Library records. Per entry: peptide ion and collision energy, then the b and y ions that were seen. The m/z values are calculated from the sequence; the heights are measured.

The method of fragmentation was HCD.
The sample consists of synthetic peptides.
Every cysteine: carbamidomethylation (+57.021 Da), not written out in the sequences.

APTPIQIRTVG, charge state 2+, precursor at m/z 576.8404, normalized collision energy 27
169.097	300	b2+
175.108	10	y2+
270.145	719	b3+
432.257	80	y4+
439.266	10	b8++
442.272	729	y8++
480.282	30	b5+
489.790	50	b9++
492.795	350	y9++
539.324	130	b10++
541.322	280	y10++
545.341	110	y5+
608.340	20	b6+
673.399	220	y6+
721.424	20	b7+
786.483	90	y7+
883.536	999	y8+
984.584	280	y9+
1081.636	10	y10+

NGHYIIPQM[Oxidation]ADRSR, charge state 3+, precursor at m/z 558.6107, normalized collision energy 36
172.072	31	b2+
175.119	343	y1+
209.630	406	y3++
262.151	156	y2+
302.662	62	y5++
309.131	937	b3+
418.252	500	y3+
472.194	375	b4+
488.735	812	y8++
545.277	343	y9++
585.278	281	b5+
601.819	687	y10++
604.316	62	y5+
683.351	999	y11++
698.362	156	b6+
976.463	62	y8+

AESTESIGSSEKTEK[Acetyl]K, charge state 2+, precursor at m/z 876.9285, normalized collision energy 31
147.113	50	y1+
201.087	220	b2+
317.218	240	y2+
518.209	40	b5+
547.309	150	y4+
618.328	60	y11++
675.404	60	y5+
733.373	70	y13++
776.889	190	y14++
891.478	170	y7+
978.510	160	y8+
1035.532	999	y9+
1148.616	230	y10+
1235.648	390	y11+
1364.690	70	y12+
1465.738	50	y13+

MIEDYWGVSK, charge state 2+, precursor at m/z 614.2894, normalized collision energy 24
147.113	10	y1+
234.145	80	y2+
245.132	330	b2+
333.213	10	y3+
374.174	60	b3+
390.235	70	y4+
489.201	30	b4+
548.769	50	y9++
576.314	70	y5+
652.265	10	b5+
739.377	80	y6+
854.404	210	y7+
983.447	999	y8+
994.434	20	b8+
1096.531	130	y9+

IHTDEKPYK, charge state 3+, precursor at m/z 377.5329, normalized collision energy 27
147.113	323	y1+
204.118	151	y3++
251.150	605	b2+
268.166	111	y4++
310.176	282	y2+
332.687	373	y5++
352.198	101	b3+
407.229	999	y3+
440.724	282	y7++
467.225	454	b4+
509.254	515	y8++
596.267	111	b5+
664.366	61	y5+
880.441	81	y7+

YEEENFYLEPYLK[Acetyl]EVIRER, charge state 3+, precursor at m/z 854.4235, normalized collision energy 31
175.119	100	y1+
293.113	270	b2+
422.156	40	b3+
672.885	529	y10++
737.407	240	y11++
793.949	490	y12++
875.480	999	y13++
949.015	460	y14++
1006.036	549	y15++
1070.557	310	y16++
1135.079	659	y17++
1199.600	150	y18++
1344.763	30	y10+

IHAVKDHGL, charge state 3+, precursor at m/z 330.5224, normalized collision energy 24
132.102	40	y1+
189.123	50	y2+
251.150	130	b2+
322.187	60	b3+
326.182	40	y3+
334.690	30	y6++
370.208	170	y7++
401.222	20	b7++
429.733	120	b8++
438.738	999	y8++
441.209	50	y4+
569.304	80	y5+
668.373	90	y6+
739.410	90	y7+

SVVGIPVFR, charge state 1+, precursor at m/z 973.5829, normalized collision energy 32
175.119	980	y1+
187.108	185	b2+
286.176	111	b3+
322.187	130	y2+
343.198	999	b4+
456.282	185	b5+
518.309	759	y4+
631.393	92	y5+
688.414	130	y6+
787.482	92	y7+

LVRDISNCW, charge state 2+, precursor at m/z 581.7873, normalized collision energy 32
205.097	320	y1+
213.160	50	b2+
365.128	340	y2+
369.261	70	b3+
399.727	70	b7++
479.742	130	b8++
484.288	270	b4+
597.372	270	b5+
684.404	310	b6+
798.447	999	b7+
950.415	130	y7+
958.477	440	b8+
1049.483	40	y8+

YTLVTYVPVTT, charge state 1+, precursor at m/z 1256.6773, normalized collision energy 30
221.113	296	y2+
265.118	777	b2+
378.202	432	b3+
417.234	999	y4+
477.271	592	b4+
578.318	481	b5+
741.382	333	b6+

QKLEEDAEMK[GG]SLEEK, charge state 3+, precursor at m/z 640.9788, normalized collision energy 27
147.113	200	y1+
276.155	340	y2+
370.245	40	b3+
372.182	50	b6++
405.198	200	y3+
424.230	120	y6++
472.222	40	b8++
489.750	440	y7++
518.282	160	y4+
554.271	80	y8++
589.790	170	y9++
605.314	999	y5+
647.303	80	y10++
658.811	40	b10++
711.824	70	y11++
743.357	100	b6+
776.346	200	y12++
814.394	190	b7+
832.888	310	y13++
847.452	579	y6+
896.935	60	y14++
943.437	180	b8+
978.492	549	y7+
1074.477	240	b9+
1107.535	190	y8+
1178.572	60	y9+